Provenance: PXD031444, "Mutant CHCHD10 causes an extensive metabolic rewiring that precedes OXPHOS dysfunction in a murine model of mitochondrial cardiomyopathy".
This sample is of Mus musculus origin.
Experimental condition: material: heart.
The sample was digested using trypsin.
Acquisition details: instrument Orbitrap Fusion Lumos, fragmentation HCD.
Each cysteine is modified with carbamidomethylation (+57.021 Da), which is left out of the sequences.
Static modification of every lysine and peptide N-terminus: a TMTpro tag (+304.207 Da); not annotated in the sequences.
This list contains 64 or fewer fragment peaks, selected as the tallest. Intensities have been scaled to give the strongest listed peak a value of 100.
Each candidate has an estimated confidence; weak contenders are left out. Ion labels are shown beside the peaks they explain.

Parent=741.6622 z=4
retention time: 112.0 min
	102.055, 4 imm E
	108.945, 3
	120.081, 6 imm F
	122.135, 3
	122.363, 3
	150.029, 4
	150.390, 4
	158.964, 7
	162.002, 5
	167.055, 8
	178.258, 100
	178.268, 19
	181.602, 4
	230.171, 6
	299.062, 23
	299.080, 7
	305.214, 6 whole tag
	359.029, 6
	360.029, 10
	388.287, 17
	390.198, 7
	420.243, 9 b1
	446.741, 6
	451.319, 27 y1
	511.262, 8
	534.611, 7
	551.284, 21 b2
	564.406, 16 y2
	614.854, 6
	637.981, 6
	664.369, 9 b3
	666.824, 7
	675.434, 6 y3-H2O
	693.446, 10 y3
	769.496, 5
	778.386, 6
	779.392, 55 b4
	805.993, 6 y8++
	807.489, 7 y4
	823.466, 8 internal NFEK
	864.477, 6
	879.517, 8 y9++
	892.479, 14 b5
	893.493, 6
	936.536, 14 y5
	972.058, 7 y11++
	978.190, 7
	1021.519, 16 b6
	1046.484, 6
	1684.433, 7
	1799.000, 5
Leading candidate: DMIDLEANFEKIENELK
P(correct): 0.99
Modified residues: only the fixed ones
Chemical formula: C113[13C]21H218N24[15N]6O41S
Mass error: +1.8 ppm
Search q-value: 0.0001
Taxon: Mus musculus
Observed mass: 2962.620 Da